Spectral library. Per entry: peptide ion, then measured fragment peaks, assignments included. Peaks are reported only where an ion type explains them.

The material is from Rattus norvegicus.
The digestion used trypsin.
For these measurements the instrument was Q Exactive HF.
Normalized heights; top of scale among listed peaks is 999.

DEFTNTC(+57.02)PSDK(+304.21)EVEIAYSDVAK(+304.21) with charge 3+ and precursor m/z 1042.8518
• {120.081, 280} "F immonium"
• {216.098, 147} "TN internal"
• {217.082, 135} "a2"
• {245.077, 442} "b2"
• {305.214, 122} "intact tag"
• {317.145, 101} "TNT internal"
• {392.145, 217} "b3"
• {451.320, 660} "y1"
• {475.182, 127} "b4-H2O"
• {493.193, 165} "b4"
• {522.357, 999} "y2"
• {621.426, 489} "y3"
• {690.273, 166} "b6-H2O"
• {708.284, 251} "b6"
• {732.422, 130} "PSDK(+304.21) internal"
• {736.453, 436} "y4"
• {823.485, 871} "y5"
• {861.464, 418} "PSDK(+304.21)E internal"
• {960.533, 374} "PSDK(+304.21)EV internal"
• {986.548, 793} "y6"
• {1057.585, 657} "y7"
• {1170.669, 215} "y8"
• {1299.714, 228} "y9"
Est. probability: 99%

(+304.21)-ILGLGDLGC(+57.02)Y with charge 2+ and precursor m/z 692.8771
• {136.076, 121} "Y immonium"
• {171.113, 31} "LG internal"
• {182.081, 43} "y1"
• {190.064, 43} "GC(+57.02)-CO internal"
• {218.059, 168} "GC(+57.02) internal"
• {286.140, 37} "LGD internal"
• {305.215, 67} "intact tag"
• {324.101, 62} "y2-H2O"
• {331.143, 28} "LGC(+57.02) internal"
• {342.112, 169} "y2"
• {343.161, 48} "GLGD internal"
• {390.304, 83} "a1"
• {418.299, 278} "b1"
• {531.383, 211} "b2"
• {588.404, 346} "b3"
• {673.493, 51} "a4"
• {701.488, 229} "b4"
• {758.510, 107} "b5"
• {873.536, 999} "b6"
• {958.627, 37} "a7"
• {986.621, 153} "b7"
• {1025.631, 34} "b8-H2O"
• {1043.642, 220} "b8"
Est. probability: 99%

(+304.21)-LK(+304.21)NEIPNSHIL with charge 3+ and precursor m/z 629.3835
• {110.071, 991} "H immonium"
• {299.135, 76} "PNS internal"
• {305.215, 179} "intact tag"
• {418.299, 69} "b1"
• {469.282, 101} "y4"
• {1093.687, 571} "b4"
• {1178.775, 152} "a5"
• {1206.772, 999} "b5"
• {1417.869, 279} "b7"
• {1476.905, 127} "a8"
• {1486.894, 167} "b8-H2O"
• {1504.900, 321} "b8"
Est. probability: 98%

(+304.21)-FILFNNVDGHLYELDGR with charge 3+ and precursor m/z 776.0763
• {110.071, 458} "H immonium"
• {120.081, 520} "F immonium"
• {167.093, 66} "GH-CO internal"
• {195.088, 102} "GH internal"
• {232.140, 707} "y2"
• {262.119, 91} "FN internal"
• {310.115, 79} "DGH internal"
• {347.167, 64} "y3"
• {452.283, 352} "b1"
• {460.251, 119} "y4"
• {565.367, 647} "b2"
• {589.294, 153} "y5"
• {678.451, 999} "b3"
• {825.519, 438} "b4"
• {865.441, 632} "y7"
• {939.562, 274} "b5"
• {1002.500, 227} "y8"
• {1053.604, 289} "b6"
• {1059.522, 607} "y9"
• {1152.673, 91} "b7"
• {1156.529, 83} "y10-H2O"
• {1174.548, 696} "y10"
• {1267.701, 100} "b8"
• {1273.618, 156} "y11"
• {1324.723, 162} "b9"
• {1387.660, 132} "y12"
• {1433.786, 178} "a10"
• {1461.780, 112} "b10"
• {1501.703, 135} "y13"
• {1648.771, 122} "y14"
• {1761.856, 66} "y15"
• {2326.212, 148} "precursor"
Est. probability: 99%

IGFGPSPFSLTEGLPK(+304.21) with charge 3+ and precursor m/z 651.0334
• {120.081, 91} "F immonium"
• {143.118, 16} "a2"
• {155.082, 19} "GP internal"
• {171.113, 13} "b2"
• {187.071, 13} "EG internal"
• {217.133, 17} "PF-CO internal"
• {231.098, 23} "TE internal"
• {245.129, 16} "PF internal"
• {288.119, 30} "TEG internal"
• {305.215, 31} "intact tag"
• {314.150, 20} "SPF-H2O internal"
• {332.161, 23} "SPF internal"
• {451.320, 257} "y1"
• {541.277, 26} "b6-H2O"
• {548.373, 999} "y2"
• {559.289, 16} "b6"
• {718.479, 22} "y4"
• {803.410, 30} "b8"
• {872.429, 55} "b9-H2O"
• {890.441, 37} "b9"
• {985.514, 24} "b10-H2O"
• {1003.524, 23} "b10"
• {1086.561, 39} "b11-H2O"
• {1272.627, 24} "b13-H2O"
• {1290.638, 23} "b13"
Est. probability: 99%

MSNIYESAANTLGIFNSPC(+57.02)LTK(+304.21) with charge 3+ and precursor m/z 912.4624
• {120.081, 171} "F immonium"
• {136.076, 45} "Y immonium"
• {202.082, 66} "SN internal"
• {230.096, 67} "PC(+57.02)-CO internal"
• {258.091, 159} "PC(+57.02) internal"
• {315.112, 70} "b3-H2O"
• {315.166, 38} "SNI internal"
• {333.123, 181} "b3"
• {349.151, 41} "FNS internal"
• {371.175, 49} "PC(+57.02)L internal"
• {418.212, 104} "a4"
• {446.207, 76} "b4"
• {451.320, 332} "y1"
• {552.368, 513} "y2"
• {665.452, 297} "y3"
• {738.313, 34} "b6"
• {825.483, 208} "y4"
• {904.525, 54} "y5-H2O"
• {922.535, 999} "y5"
• {991.558, 69} "y6-H2O"
• {1009.568, 187} "y6"
• {1106.589, 43} "y7-NH3"
• {1123.611, 106} "y7"
• {1164.495, 37} "b11-H2O"
• {1253.656, 39} "y8-NH3"
• {1270.680, 87} "y8"
• {1423.760, 49} "y10-NH3"
• {1440.786, 34} "y10"
Est. probability: 99%